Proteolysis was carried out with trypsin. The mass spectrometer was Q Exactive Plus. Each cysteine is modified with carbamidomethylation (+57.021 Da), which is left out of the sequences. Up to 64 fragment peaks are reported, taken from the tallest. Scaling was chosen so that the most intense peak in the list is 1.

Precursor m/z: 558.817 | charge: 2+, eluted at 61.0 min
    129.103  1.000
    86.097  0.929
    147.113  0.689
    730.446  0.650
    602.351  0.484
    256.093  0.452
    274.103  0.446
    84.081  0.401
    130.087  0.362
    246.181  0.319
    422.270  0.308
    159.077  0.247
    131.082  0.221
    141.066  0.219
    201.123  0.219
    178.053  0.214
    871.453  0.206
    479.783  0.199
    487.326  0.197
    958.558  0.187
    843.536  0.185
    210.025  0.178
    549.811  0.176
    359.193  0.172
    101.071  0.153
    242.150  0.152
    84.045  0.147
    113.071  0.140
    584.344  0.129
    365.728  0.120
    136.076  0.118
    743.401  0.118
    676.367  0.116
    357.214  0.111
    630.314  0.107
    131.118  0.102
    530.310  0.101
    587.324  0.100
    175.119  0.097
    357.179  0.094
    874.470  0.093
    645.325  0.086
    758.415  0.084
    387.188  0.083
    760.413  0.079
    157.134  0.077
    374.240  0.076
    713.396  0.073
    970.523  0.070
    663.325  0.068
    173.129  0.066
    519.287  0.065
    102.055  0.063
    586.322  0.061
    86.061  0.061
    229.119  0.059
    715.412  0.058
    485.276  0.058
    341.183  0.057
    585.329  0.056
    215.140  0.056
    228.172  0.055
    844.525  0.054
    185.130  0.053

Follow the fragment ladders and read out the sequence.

The precursor, m/z 558.817 with charge state 2+, has neutral mass 1115.619 Da.

In the y series, reading runs from the C-terminus and begins at water plus a proton (19.018):
y1 147.113: +128.095 = K
y2 246.181: +99.068 = V
y3 374.240: +128.059 = Q
y4 487.326: +113.086 = L/I
y5 602.351: +115.025 = D
y6 730.446: +128.095 = K
y7 843.536: +113.090 = L/I
y8 958.558: +115.022 = D
Subtracting the last y ion from MH+: 158.07 = a gap that may be A + S, or G + T (this step gives no order)

b ladder (N-terminus first), start = proton (1.007):
b2 159.077: +158.070 = a gap that may be A + S, or G + T (this step gives no order)
b3 274.103: +115.026 = D
b4 387.188: +113.085 = L/I
b6 630.314: +243.126 = a gap that may be D + K, or R + S (this step gives no order)
b7 743.401: +113.087 = L/I
b8 871.453: +128.052 = Q
b9 970.523: +99.070 = V
Whole peptide (MH+, less water) minus the last b ion: 128.09 = K

Partial sequence: <gap 158.070>DLKDLQVK. Read L as L or I.

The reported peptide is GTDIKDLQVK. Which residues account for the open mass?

GT accounts for the 158.070 gap (calc. 158.069).
Calculated mass 1115.619 Da; observed 1115.619 Da.

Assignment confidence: very high, 99%
Identified fragments: y1 (147.113); y2 (246.181); y3 (374.240); y4 (487.326); y5 (602.351); y6 (730.446); y6(2+) (365.728); y7 (843.536); y7(2+) (422.270); y8 (958.558); y8(2+) (479.783); y9(2+) (530.310); b2 (159.077); b3 (274.103); b4 (387.188); b6 (630.314); b7 (743.401); b8 (871.453); b9 (970.523); y1-H2O (129.103); y1-NH3 (130.087); y2-H2O (228.172); y3-NH3 (357.214); y5-H2O (584.344); y5-NH3 (585.329); b2-H2O (141.066); b3-H2O (256.093); a2 (131.082); a4 (359.193); precursor-H2O(2+) (549.811); internal DI-CO (201.123); internal DI (229.119); internal LQ (242.150); internal DLQ (357.179); internal KDLQ (485.276); immonium Q-NH3 (84.045); immonium K-NH3 (84.081); immonium L/I (86.097); immonium Q (101.071)